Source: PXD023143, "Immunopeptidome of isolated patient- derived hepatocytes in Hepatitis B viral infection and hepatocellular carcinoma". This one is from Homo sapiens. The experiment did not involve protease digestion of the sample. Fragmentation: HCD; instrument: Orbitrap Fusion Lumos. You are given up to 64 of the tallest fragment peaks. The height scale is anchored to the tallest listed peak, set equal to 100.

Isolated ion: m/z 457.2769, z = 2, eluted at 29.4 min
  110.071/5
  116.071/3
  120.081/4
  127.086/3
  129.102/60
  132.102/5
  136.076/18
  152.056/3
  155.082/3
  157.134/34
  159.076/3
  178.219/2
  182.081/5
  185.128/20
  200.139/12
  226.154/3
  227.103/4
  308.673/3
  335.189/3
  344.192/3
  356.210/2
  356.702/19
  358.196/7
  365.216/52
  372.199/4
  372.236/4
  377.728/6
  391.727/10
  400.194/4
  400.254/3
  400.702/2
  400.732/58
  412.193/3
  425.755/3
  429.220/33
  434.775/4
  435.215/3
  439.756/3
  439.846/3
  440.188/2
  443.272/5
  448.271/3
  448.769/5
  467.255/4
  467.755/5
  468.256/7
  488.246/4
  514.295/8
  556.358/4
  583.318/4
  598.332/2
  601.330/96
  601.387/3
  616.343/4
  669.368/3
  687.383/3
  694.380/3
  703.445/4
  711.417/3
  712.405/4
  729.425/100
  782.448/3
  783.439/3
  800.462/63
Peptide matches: {"LAKSRPEL": "99%"}
Modified residues: none
Formula: C40H72N12O12
Calculated monoisotopic mass: 912.5393 Da
Precursor error: -0.0 ppm
Share of listed intensity explained: 69%
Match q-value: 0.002
Protein match: E3 ubiquitin/ISG15 ligase TRIM25 (TRIM25, Q14258)
Precursor neutral mass: 912.539 Da
Residues the ladder does not order: P6-E7
Marked peaks:
132.10: y1
157.13: a2
185.13: b2
200.14: internal-AK
227.10: internal-PE
356.21: y6-H2O++
356.70: y6-NH3++
358.20: y3
365.22: y6++
372.24: internal-KSR
391.73: b7++
400.25: b4
400.73: y7++
443.27: internal-AKSR
448.27: precursor-H2O++
448.77: precursor-NH3++
514.30: y4
556.36: b5
583.32: y5-H2O
601.33: y5
711.42: y6-H2O
712.41: y6-NH3
729.43: y6
782.45: b7
783.44: y7-NH3
800.46: y7